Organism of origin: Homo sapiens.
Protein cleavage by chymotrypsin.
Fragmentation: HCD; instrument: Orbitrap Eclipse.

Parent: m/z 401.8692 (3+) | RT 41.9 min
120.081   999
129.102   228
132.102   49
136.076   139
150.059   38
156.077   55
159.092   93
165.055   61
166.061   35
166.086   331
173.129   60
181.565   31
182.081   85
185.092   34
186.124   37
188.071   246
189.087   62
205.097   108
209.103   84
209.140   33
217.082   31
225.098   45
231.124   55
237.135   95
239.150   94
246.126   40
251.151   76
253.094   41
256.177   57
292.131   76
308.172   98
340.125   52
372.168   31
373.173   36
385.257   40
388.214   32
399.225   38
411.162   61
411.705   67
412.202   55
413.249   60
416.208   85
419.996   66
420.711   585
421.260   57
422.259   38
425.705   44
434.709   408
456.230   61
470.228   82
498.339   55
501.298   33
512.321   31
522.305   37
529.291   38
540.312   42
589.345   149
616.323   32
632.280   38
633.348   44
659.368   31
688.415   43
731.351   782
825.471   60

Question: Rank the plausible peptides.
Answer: VRC(+57.02)LSDHAVF, secure

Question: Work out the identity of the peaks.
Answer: 120.081 = b2-NH3^2+, 731.351 = b6, 434.709 = b7^2+, 166.086 = y1, 308.172 = internal-HAV, 239.150 = b2-NH3, 416.208 = b3, 209.103 = internal-HA, 470.228 = b8^2+, 411.162 = internal-SDHA, 256.177 = b2, 340.125 = internal-SDH, 225.098 = internal-DH-CO, 425.705 = b7-H2O^2+, 253.094 = internal-DH, 529.291 = b4, 501.298 = a4, 388.214 = a3, 616.323 = b5

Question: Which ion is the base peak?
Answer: m/z 120.081 is assigned as b2-NH3^2+, that is, the first 2 residues (VR), charge 2+ after loss of ammonia.